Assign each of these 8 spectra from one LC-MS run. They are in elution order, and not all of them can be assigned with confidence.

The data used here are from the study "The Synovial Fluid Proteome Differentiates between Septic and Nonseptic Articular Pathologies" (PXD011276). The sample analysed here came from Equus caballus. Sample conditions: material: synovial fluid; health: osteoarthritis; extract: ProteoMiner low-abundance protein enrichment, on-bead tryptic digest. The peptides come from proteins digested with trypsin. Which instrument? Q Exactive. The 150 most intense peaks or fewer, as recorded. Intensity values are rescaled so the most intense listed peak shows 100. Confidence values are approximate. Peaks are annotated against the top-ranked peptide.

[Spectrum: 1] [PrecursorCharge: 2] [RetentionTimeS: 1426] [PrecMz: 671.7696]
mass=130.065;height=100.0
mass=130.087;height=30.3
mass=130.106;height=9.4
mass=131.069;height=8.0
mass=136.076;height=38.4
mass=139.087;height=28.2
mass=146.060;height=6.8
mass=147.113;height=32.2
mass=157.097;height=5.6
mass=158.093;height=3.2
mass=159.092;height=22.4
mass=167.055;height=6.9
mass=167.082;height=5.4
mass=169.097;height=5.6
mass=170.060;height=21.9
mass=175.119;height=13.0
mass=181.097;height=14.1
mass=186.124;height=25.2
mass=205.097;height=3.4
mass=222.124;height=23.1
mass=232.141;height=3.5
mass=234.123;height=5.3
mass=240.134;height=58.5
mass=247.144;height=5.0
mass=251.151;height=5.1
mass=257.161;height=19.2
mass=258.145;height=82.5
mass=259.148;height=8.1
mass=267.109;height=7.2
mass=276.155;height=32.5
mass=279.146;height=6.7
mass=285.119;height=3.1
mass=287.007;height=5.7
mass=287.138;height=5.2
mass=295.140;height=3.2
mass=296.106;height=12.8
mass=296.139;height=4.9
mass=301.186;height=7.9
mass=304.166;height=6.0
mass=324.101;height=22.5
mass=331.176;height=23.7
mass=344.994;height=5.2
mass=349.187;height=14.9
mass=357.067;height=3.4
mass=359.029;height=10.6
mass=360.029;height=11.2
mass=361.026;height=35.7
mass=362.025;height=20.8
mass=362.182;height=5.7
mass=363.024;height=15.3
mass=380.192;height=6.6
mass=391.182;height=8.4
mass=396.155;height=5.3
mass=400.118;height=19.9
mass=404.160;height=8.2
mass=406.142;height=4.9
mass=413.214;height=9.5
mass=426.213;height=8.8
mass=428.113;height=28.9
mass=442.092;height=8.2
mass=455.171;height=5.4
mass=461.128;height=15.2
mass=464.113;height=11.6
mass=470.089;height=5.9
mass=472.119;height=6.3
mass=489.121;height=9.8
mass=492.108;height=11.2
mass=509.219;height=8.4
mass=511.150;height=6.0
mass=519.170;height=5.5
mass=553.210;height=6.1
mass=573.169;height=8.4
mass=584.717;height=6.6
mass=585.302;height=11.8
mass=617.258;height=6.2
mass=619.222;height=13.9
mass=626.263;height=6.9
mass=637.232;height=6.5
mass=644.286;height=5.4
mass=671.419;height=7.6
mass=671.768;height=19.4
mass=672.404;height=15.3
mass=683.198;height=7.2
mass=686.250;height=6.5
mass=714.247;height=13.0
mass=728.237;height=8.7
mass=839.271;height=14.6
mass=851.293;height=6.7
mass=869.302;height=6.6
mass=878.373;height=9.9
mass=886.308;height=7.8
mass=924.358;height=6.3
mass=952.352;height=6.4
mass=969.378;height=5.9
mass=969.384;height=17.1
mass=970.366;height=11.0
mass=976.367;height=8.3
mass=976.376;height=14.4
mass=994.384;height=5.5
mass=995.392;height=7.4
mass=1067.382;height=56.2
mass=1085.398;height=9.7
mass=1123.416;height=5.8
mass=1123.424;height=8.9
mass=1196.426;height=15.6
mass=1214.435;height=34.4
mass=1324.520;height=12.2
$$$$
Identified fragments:
147.11  y1+ +K
276.16  y2+ +E
391.18  y3+ +D
186.12  b2+ +GK
349.19  b3+ +Y
509.22  b4+ +C(cam)
839.27  b6+ +YE(ca)
952.35  b7+ +L
1067.38  b8+ +D
1196.43  b9+ +E
130.09  y1-NH3+
258.15  y2-H2O+
169.10  b2-NH3+
331.18  b3-H2O+
924.36  a7+
671.77  precursor++
136.08  Imm-Y
259.15  y2-H2O+ M+1
Candidates, best first:
1) GKYC(cam)YELDEK plus a calcium ion in place of two protons (+37.947 Da), site not determined: probable, 90%
Taxon: Equus caballus

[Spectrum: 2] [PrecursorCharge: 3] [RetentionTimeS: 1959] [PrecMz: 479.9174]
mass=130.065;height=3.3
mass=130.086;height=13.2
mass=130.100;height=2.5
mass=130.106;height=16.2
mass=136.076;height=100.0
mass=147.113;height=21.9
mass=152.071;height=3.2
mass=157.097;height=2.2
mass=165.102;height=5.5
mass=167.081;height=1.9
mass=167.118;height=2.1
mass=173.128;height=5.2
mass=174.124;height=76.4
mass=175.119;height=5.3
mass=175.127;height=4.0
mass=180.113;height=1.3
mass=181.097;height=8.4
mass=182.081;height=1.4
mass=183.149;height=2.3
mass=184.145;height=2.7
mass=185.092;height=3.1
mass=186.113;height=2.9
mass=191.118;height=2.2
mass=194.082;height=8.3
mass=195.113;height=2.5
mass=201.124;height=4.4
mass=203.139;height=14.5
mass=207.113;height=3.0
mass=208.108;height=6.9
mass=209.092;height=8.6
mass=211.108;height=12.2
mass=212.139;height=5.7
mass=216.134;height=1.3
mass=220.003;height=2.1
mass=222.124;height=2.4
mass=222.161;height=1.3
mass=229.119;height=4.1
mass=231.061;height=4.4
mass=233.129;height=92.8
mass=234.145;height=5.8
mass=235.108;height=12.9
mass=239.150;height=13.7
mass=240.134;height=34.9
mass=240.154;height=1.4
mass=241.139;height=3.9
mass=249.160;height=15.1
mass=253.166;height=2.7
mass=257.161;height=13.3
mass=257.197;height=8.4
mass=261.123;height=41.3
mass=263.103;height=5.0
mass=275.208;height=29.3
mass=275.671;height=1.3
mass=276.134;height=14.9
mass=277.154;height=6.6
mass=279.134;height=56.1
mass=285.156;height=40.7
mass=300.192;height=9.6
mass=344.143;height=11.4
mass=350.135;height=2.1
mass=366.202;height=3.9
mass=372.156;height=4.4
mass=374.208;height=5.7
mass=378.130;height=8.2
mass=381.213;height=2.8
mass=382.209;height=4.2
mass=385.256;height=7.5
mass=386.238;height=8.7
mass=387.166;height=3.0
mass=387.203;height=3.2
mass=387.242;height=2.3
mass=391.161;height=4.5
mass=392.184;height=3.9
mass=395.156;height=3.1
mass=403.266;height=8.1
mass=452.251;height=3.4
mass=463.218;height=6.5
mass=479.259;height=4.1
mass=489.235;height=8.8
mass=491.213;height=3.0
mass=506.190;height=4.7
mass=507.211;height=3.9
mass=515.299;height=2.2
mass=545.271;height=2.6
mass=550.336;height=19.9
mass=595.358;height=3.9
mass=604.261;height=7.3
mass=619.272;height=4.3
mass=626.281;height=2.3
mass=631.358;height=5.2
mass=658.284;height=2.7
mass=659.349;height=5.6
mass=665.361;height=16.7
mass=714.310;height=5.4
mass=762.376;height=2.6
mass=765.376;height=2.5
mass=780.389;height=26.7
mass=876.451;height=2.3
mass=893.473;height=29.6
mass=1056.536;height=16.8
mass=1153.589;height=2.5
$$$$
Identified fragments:
147.11  y1+ +K
275.21  y2+ +K
403.27  y3+ +Q
550.34  y4+ +F
275.67  y4++
665.36  y5+ +D
780.39  y6+ +D
893.47  y7+ +L
1056.54  y8+ +Y
1153.59  y9+ +P
157.10  b1+ +(cam)-V
285.16  b2+ +Q
382.21  b3+ +P
545.27  b4+ +Y
130.09  y1-NH3+
257.20  y2-H2O+
385.26  y3-H2O+
386.24  y3-NH3+
762.38  y6-H2O+
876.45  y7-NH3+
257.16  a2+
344.14  internal LDD
374.21  internal PYL
378.13  internal DDF
391.16  internal DFQ
392.18  internal YLD
489.24  internal PYLD
491.21  internal LDDF
506.19  internal DDFQ
507.21  internal YLDD
604.26  internal PYLDD
136.08  Imm-Y
387.24  y3-NH3+ M+1
Candidates, best first:
1) (cam)-VQPYLDDFQKK: probable, 90%
Formula: C66H100N16O20
Taxon: Equus caballus

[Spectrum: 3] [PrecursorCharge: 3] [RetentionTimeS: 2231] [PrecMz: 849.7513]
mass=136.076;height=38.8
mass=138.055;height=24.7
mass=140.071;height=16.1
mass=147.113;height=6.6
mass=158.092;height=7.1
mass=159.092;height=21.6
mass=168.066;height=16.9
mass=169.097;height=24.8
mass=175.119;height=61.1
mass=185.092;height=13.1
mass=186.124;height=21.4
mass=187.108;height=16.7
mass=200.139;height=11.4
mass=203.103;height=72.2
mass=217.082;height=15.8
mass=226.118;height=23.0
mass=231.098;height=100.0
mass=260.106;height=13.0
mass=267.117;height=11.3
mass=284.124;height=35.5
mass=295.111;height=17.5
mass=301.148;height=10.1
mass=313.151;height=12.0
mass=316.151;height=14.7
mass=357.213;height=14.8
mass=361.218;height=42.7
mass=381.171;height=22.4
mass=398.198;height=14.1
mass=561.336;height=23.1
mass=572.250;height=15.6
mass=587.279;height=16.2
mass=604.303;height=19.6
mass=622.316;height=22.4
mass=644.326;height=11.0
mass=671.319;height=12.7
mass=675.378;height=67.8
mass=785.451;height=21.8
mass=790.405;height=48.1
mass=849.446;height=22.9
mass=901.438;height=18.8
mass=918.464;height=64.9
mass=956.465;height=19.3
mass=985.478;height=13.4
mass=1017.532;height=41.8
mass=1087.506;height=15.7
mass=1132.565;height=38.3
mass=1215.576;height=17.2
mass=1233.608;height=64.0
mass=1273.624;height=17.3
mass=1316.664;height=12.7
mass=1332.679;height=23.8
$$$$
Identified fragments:
175.12  y1+ +R
361.22  y3+ +SV
561.34  y5+ +SI
675.38  y6+ +N
790.41  y7+ +D
918.46  y8+ +Q
1017.53  y9+ +V
1132.57  y10+ +D
1233.61  y11+ +T
1332.68  y12+ +V
231.10  b2+ +TE
644.33  b5+ +IDK(cam)
956.47  b8+ +PSQ
1087.51  b9+ +M
1215.58  b10+ +Q
158.09  y1-NH3+
901.44  y8-NH3+
203.10  a2+
169.10  internal SV-H2O
185.09  internal PS
187.11  internal SV
217.08  internal TD
260.11  internal QM
301.15  internal DK(cam)
313.15  internal PSQ
316.15  internal VTD
572.25  internal PSQMQ
671.32  internal PSQMQV
Candidates, best first:
1) TEIDK(cam)PSQMQVTDVQDNSISVR: uncertain, 50%
2) TEID(cam)KPSQMQVTDVQDNSISVR: outside chance, 20%

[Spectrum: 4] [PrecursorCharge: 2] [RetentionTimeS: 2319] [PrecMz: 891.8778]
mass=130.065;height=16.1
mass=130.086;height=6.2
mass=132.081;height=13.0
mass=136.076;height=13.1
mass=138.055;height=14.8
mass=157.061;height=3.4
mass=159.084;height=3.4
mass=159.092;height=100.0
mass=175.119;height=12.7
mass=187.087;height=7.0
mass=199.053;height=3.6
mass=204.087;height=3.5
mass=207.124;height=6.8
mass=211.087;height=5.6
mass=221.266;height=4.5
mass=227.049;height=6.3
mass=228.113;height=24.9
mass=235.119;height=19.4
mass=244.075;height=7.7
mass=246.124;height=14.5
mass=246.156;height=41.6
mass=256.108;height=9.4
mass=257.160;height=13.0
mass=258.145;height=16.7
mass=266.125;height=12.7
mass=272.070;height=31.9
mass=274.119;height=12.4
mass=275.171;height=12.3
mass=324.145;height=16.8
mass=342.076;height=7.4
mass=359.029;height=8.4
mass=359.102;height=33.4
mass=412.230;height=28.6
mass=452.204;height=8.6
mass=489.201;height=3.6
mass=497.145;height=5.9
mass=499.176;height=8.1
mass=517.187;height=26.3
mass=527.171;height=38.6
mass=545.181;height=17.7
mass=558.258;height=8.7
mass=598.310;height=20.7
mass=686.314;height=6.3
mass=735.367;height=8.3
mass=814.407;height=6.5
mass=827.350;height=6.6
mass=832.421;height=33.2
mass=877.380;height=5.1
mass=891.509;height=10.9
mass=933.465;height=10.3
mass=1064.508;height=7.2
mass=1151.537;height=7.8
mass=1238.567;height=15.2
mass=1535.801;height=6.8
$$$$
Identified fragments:
275.17  y2+ +QK
412.23  y3+ +H
598.31  y4+ +W
735.37  y5+ +H
832.42  y6+ +P
933.47  y7+ +T
1064.51  y8+ +M
1151.54  y9+ +S
1238.57  y10+ +S
272.07  b2+ +C(cam)Q(-nh3)
359.10  b3+ +S
545.18  b4+ +W
130.09  y1-NH3+
257.16  y2-H2O+
258.15  y2-NH3+
342.08  b3-NH3+
527.17  b4-H2O+
244.08  a2+
517.19  a4+
207.12  internal PH-CO
235.12  internal PH
246.12  internal SW-CO
256.11  internal SW-H2O
266.13  internal HQ
274.12  internal SW
324.15  internal HW
452.20  internal WHQ
558.26  internal PHWH
686.31  internal PHWHQ
159.09  Imm-W
Candidates, best first:
1) C(cam)Q(-nh3)SWSSMTPHWHQK: favoured, 75%

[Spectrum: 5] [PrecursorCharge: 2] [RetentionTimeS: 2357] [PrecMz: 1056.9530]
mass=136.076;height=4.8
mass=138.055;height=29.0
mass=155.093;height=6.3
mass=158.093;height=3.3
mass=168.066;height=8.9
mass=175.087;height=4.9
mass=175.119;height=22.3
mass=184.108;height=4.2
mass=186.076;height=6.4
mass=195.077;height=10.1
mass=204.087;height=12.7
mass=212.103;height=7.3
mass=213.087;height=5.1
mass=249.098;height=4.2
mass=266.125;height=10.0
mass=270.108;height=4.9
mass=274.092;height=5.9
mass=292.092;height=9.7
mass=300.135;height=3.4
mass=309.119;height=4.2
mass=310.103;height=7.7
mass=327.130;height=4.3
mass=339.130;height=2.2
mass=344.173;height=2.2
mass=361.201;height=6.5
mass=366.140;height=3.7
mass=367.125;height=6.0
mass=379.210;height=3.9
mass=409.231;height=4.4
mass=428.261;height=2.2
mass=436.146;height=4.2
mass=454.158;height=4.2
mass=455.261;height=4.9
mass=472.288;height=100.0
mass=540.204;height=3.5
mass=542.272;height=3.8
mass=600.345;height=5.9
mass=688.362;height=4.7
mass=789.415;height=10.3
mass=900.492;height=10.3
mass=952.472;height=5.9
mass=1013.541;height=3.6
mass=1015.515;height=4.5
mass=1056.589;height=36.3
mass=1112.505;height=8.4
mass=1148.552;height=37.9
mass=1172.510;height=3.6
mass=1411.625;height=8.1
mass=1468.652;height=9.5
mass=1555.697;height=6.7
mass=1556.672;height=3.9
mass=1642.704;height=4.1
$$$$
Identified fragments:
175.12  y1+ +R
472.29  y4+ +PTV
688.36  y6+ +TD
789.42  y7+ +T
952.47  y8+ +Y
1112.51  y9+ +C(cam)
1411.63  y11+ +PW(ox)
1468.65  y12+ +G
1555.70  y13+ +S
1642.70  y14+ +S
212.10  b2+ +NP
327.13  b3+ +D
158.09  y1-NH3+
455.26  y4-NH3+
195.08  b2-NH3+
309.12  b3-H2O+
310.10  b3-NH3+
366.14  b4-H2O+
367.13  b4-NH3+
454.16  b5-NH3+
540.20  b6-H2O+
184.11  a2+
213.09  internal PD
270.11  internal PDG
300.14  internal PW(ox)
136.08  Imm-Y
Candidates, best first:
1) NPDGSSSGPW(ox)C(cam)YTTDPTVR: uncertain, 50%
2) NPDGSSSGP(ox)WC(cam)YTTDPTVR: outside chance, 20%

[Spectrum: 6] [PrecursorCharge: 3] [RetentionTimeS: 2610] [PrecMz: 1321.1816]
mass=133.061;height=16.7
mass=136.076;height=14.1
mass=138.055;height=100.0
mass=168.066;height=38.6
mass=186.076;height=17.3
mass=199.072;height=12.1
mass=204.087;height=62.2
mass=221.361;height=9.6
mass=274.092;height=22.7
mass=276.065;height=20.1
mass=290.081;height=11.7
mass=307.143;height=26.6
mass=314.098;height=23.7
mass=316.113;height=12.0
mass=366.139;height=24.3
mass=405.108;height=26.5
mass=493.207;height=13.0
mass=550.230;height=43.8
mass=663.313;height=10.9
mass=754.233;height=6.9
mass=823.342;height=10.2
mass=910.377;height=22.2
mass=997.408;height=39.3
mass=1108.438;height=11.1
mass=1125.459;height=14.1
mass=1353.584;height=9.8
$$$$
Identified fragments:
307.14  y2+ +C(cam)K
493.21  y4+ +GE
550.23  y5+ +G
663.31  y6+ +L
823.34  y7+ +C(cam)
910.38  y8+ +S
997.41  y9+ +S
1125.46  y10+ +Q
1353.58  y12+ +DL
276.07  b2+ +DC(cam)
405.11  b3+ +E
754.23  b6+ +EGY
1108.44  y10-NH3+
290.08  internal C(cam)E
316.11  internal EEG
136.08  Imm-Y
Candidates, best first:
1) DC(cam)EEGYQPSPLGHTC(cam)EDVDEC(cam)EDLQSSC(cam)LGGEC(cam)K isolated at M+1: probable, 90%
Formula: C156H238N44O67S5
Taxon: Equus caballus

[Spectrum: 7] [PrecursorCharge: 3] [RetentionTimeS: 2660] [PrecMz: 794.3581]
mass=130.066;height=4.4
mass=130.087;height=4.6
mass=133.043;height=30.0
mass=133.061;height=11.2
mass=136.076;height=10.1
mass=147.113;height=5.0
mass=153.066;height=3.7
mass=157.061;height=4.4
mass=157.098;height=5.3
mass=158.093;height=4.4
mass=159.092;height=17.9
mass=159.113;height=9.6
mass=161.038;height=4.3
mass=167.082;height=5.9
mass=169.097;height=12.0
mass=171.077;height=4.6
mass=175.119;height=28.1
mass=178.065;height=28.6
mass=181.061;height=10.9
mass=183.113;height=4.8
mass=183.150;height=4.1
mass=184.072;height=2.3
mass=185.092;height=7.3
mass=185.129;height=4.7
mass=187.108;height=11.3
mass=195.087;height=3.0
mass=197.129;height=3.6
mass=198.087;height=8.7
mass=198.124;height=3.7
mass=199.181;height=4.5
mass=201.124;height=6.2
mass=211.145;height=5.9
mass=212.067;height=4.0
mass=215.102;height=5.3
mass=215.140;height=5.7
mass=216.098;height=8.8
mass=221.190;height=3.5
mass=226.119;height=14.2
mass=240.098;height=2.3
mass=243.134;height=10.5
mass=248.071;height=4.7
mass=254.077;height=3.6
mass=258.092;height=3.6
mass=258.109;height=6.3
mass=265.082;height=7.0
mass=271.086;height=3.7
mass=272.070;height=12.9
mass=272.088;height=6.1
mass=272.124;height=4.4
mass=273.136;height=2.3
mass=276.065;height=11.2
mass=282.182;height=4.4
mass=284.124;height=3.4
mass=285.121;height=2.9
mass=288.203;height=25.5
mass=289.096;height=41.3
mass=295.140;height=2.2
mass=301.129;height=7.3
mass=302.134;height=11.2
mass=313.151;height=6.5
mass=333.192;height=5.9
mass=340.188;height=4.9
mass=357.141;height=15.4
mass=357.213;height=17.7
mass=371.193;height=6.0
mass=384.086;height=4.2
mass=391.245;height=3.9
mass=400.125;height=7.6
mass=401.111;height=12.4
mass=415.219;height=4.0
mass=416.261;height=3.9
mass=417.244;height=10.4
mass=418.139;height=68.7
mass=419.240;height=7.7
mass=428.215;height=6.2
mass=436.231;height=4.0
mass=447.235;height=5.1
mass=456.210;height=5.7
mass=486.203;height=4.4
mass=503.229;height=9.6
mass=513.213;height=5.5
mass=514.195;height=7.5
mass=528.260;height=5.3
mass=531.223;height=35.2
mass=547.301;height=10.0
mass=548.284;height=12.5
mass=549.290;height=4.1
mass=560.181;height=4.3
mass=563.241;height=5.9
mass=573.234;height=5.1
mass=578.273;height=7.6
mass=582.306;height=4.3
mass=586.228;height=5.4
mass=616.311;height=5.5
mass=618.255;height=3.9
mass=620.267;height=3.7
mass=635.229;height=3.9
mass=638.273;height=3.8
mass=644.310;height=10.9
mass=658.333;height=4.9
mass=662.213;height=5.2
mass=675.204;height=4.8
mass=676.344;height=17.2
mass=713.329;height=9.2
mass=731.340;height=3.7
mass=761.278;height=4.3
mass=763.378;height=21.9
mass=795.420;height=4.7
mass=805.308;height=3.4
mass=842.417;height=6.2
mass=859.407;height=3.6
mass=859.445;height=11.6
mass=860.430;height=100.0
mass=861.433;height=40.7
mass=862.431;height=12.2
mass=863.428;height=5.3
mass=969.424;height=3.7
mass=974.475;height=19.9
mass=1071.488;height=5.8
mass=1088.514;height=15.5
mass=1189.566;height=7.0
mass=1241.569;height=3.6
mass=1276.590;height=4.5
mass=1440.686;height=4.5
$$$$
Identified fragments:
175.12  y1+ +R
288.20  y2+ +L
417.24  y3+ +Q(deam)
548.28  y4+ +M
676.34  y5+ +Q
763.38  y6+ +S
860.43  y7+ +P
974.48  y8+ +N
1088.51  y9+ +N
1189.57  y10+ +T
1276.59  y11+ +S
289.10  b2+ +C(cam)Q
418.14  b3+ +E
531.22  b4+ +I
644.31  b5+ +L
731.34  b6+ +S
158.09  y1-NH3+
842.42  y7-H2O+
1071.49  y9-NH3+
271.09  b2-H2O+
272.07  b2-NH3+
400.13  b3-H2O+
401.11  b3-NH3+
513.21  b4-H2O+
514.20  b4-NH3+
713.33  b6-H2O+
133.04  a1+
503.23  a4+
616.31  a5+
157.10  internal PS-CO
159.11  internal SV-CO
167.08  internal PS-H2O
169.10  internal SV-H2O
183.11  internal LS-H2O
185.09  internal PS
187.11  internal SV
198.09  internal TN-H2O
201.12  internal LS
215.10  internal VD
215.14  internal EI-CO
216.10  internal TN
240.10  internal QE-H2O
243.13  internal EI
248.07  internal C(cam)S
258.11  internal QE
276.07  internal DC(cam)
284.12  internal SVD-H2O
295.14  internal PSQ-H2O
302.13  internal SVD
313.15  internal PSQ
371.19  internal QEI
415.22  internal LSVD
573.23  internal PSQMQ(deam)
549.29  y4+ M+1
861.43  y7+ M+1
862.43  y7+ M+2
863.43  y7+ M+3
Candidates, best first:
1) C(cam)QEILSVDC(cam)STNNPSQMQ(deam)LR: probable, 85%
2) C(cam)QEILSVDC(cam)STNNPSQ(deam)MQLR: outside chance, 15%
Formula: C94H157N29O37S3
Taxon: Equus caballus

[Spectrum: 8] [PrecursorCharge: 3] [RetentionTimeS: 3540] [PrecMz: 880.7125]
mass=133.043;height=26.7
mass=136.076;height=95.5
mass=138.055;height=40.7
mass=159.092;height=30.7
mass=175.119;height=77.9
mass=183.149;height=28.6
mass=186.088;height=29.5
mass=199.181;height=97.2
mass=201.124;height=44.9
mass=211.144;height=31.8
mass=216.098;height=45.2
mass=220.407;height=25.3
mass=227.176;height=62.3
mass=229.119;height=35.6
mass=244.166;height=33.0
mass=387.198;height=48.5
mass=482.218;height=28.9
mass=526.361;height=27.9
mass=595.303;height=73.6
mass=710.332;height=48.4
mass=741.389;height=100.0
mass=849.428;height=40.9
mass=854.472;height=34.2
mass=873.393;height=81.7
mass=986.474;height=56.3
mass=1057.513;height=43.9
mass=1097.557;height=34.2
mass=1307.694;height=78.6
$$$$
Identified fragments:
175.12  y1+ +R
482.22  y3+ +C(cam)F
595.30  y4+ +I
710.33  y5+ +D
873.39  y6+ +Y
986.47  y7+ +L
1057.51  y8+ +A
229.12  b2+ +VE
201.12  a2+
216.10  internal NT
133.04  Imm-C(cam)
136.08  Imm-Y
Candidates, best first:
1) VENTDETYC(cam)IDNEALYDIC(cam)FR: probable, 90%
Formula: C112H166N28O42S2